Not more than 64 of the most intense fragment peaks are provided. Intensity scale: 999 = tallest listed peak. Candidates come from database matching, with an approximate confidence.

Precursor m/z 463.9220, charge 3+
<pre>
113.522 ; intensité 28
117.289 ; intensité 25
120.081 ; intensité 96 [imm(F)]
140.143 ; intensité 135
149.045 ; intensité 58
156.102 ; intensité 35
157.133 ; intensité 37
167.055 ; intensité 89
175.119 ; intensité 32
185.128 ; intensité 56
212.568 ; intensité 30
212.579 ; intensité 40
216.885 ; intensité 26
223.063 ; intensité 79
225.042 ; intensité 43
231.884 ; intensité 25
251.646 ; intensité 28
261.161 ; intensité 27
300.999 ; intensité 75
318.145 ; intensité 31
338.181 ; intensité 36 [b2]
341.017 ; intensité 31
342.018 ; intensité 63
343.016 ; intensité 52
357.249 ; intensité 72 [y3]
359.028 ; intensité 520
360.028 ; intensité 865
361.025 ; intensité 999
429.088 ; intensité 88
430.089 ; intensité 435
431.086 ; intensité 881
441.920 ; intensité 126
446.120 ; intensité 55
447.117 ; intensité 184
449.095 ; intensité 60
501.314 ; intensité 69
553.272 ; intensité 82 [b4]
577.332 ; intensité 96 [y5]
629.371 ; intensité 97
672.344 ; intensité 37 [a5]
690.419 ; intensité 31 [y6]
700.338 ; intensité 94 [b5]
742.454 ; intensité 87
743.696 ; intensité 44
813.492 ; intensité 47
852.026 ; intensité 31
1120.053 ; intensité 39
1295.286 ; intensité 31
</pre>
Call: K(lac)HSQFIGYPIK (prob. 0.40)
Precursor neutral mass: 1388.744 Da

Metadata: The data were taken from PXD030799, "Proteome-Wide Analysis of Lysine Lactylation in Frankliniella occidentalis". Sample species: Frankliniella sp. BIOUG14947-G11. Whole thrips ground in liquid nitrogen, urea lysis, TCA precipitation, trypsin digestion, anti-L-lactyllysine antibody immunoaffinity enrichment; nanoLC reversed-phase C18, 60 min gradient, Orbitrap data-dependent MS/MS (HCD). Sample details: material: whole insect; extract: anti-lactyllysine immunoaffinity enrichment. Peptides were generated by digestion with trypsin. Data were collected with HCD fragmentation on Q Exactive HF.